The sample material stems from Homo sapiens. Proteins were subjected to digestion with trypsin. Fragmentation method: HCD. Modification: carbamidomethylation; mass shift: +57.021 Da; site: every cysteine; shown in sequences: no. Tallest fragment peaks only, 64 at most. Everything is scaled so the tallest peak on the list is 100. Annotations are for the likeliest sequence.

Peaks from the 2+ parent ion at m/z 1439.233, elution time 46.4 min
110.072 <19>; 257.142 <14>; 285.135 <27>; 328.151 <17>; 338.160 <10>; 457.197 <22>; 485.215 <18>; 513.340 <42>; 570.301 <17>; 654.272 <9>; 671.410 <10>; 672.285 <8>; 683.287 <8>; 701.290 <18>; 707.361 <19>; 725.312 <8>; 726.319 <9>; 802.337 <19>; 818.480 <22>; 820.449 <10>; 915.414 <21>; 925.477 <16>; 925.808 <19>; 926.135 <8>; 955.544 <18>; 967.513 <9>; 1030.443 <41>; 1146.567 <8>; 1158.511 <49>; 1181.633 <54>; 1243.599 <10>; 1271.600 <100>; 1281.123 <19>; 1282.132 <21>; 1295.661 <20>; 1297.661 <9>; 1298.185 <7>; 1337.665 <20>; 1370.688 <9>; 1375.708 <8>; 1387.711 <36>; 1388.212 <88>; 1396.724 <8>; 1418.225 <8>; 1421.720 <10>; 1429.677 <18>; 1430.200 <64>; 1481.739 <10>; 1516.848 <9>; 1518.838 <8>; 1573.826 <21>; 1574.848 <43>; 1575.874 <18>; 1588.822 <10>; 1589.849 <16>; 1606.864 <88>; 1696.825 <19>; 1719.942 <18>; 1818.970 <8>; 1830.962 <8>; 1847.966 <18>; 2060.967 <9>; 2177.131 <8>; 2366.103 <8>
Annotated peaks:
mz,ion
110.072,immonium H
257.142,a2
285.135,b2
338.160,b3-H2O
485.215,b4
513.340,y5
671.410,y7
683.287,b6-H2O
701.290,b6
802.337,b7
818.480,y8
915.414,b8
955.544,y9
1030.443,b9
1158.511,b10
1181.633,y11
1243.599,a11
1271.600,b11
1281.123,b23²⁺
1295.661,y12
1337.665,b24²⁺
1370.688,y25²⁺
1396.724,y13
1481.739,b13
1589.849,y15-NH3
1606.864,y15
1696.825,b15
1719.942,y16
1830.962,y17-NH3
Rank 1: HFAESETLDQLPLTNPEHFGTPVIGK
Probability correct: 99%
Modifications: none
Chemical formula: C130H197N33O41
Monoisotopic mass: 2876.4345 Da
Organism: Homo sapiens
Precursor neutral mass: 2876.451 Da
Residues whose order the peaks leave open: A3-E4, S5-E6, P12-L13, P16-E17, G20-T21, P22-V23, G25-K26